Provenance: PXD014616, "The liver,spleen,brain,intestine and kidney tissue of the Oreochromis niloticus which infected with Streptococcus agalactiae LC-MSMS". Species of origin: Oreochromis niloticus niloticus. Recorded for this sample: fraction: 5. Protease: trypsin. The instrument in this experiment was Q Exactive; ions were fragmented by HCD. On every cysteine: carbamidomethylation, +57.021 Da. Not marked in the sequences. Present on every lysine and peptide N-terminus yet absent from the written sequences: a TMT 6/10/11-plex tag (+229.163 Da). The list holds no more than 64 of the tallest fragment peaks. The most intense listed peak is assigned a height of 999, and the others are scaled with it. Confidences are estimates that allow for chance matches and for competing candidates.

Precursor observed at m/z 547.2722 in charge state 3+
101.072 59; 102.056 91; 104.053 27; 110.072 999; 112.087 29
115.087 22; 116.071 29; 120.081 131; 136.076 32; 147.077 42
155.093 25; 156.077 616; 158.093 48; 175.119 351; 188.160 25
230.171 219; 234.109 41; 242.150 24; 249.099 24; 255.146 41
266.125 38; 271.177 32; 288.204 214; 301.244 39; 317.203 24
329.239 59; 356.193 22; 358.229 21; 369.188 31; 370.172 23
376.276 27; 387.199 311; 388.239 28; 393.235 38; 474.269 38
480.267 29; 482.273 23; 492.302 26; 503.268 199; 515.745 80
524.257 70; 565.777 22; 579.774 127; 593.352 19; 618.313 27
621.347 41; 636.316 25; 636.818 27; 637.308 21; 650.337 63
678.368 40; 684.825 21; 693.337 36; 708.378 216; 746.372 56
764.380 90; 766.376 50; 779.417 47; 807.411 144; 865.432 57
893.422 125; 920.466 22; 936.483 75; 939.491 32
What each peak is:
- 156.077: y1
- 255.146: y2
- 369.188: y3
- 482.273: y4
- 317.203: b1
- 388.239: b2
- 503.268: b3
- 650.337: b4
- 764.380: b5
- 893.422: b6
- 515.745: b7++
- 579.774: b8++
- 636.316: b9++
- 693.337: b10++
- 746.372: b5-H2O
- 684.825: b10-NH3++
- 865.432: a6
- 242.150: int(QL)
- 266.125: int(HQ)
- 356.193: int(QLN)
- 101.072: imm. Q
- 102.056: imm. E
- 110.072: imm. H
- 120.081: imm. F
- 230.171: intact tag
- 636.818: b9++ isotope
Suggested sequence: SADFNEHQLNVH
Estimated confidence: 99%
Formula: C68[13C]4H107N20[15N]O23
Theoretical neutral mass: 1638.7953 Da
Source protein: Arachidonate 12-lipoxygenase, 12R-type (LOC100706043, A0A669DJT9)
Location: 356-367
Observed mass: 1638.795 Da
Order not shown by the fragments: none